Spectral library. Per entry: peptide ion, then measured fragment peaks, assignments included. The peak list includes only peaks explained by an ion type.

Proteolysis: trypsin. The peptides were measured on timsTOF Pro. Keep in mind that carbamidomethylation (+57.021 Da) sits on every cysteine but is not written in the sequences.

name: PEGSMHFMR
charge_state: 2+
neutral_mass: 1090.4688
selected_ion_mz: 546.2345
peak_list:
  - {mz: 416.173, intensity: 0.14, label: "int. MHF"}
  - {mz: 433.187, intensity: 0.11, label: "y7++"}
  - {mz: 453.221, intensity: 0.36, label: "y3"}
  - {mz: 488.703, intensity: 0.19, label: "y8-H2O++"}
  - {mz: 573.257, intensity: 0.10, label: "y4-NH3"}
  - {mz: 590.283, intensity: 0.60, label: "y4"}
  - {mz: 639.248, intensity: 0.14, label: "b6"}
  - {mz: 721.322, intensity: 0.13, label: "y5"}
  - {mz: 865.373, intensity: 1.00, label: "y7"}
  - {mz: 977.379, intensity: 0.09, label: "y8-NH3"}
  - {mz: 994.409, intensity: 0.92, label: "y8"}
Assignment confidence: 99%